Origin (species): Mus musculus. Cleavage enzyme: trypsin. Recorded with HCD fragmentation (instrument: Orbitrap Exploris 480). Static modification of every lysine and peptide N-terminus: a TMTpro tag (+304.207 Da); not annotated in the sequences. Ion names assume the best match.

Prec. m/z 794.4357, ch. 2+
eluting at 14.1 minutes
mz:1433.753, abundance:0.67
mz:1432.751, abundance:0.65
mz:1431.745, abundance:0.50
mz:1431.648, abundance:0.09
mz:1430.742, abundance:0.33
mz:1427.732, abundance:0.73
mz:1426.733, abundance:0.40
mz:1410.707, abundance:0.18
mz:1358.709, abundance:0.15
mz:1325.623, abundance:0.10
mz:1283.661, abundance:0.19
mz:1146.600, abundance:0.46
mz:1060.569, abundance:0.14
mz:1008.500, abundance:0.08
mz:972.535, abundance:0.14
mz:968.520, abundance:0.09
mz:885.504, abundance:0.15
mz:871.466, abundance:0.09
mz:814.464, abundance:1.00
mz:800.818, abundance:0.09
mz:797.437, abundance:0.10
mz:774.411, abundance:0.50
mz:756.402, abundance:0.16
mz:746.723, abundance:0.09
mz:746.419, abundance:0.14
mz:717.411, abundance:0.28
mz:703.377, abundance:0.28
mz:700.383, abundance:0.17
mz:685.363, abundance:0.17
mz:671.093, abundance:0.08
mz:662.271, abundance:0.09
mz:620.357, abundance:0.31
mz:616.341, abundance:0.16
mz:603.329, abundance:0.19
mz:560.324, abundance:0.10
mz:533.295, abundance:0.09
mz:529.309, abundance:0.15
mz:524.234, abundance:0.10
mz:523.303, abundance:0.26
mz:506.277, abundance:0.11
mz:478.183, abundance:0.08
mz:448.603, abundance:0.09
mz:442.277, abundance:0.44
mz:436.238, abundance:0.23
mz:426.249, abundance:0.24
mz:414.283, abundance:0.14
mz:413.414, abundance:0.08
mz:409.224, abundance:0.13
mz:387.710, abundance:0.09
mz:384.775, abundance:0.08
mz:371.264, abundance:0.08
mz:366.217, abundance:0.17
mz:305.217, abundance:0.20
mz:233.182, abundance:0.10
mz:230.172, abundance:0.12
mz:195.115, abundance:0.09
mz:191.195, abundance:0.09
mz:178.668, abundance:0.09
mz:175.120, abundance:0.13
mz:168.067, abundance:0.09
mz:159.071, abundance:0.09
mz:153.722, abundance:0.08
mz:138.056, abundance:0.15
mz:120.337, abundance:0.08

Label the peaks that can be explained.
175.120: y1+ +R, 426.249: y4+ +PPG, 523.303: y5+ +P, 620.357: y6+ +P, 717.411: y7+ +P, 814.464: y8+ +P, 885.504: y9+ +A, 972.535: y10+ +S, 1146.600: y12+ +SS, 442.277: b1+ +H, 529.309: b2+ +S, 616.341: b3+ +S, 703.377: b4+ +S, 774.411: b5+ +A, 871.466: b6+ +P, 436.238: b6++, 968.520: b7+ +P, 533.295: b8++ +P, 409.224: y4-NH3+, 506.277: y5-NH3+, 603.329: y6-NH3+, 700.383: y7-NH3+, 797.437: y8-NH3+, 685.363: b4-H2O+, 756.402: b5-H2O+, 414.283: a1+, 746.419: a5+, 195.115: int. PP, 305.217: whole tag

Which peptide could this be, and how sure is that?
HSSSAPPPPPPGR
Estimated confidence: 99%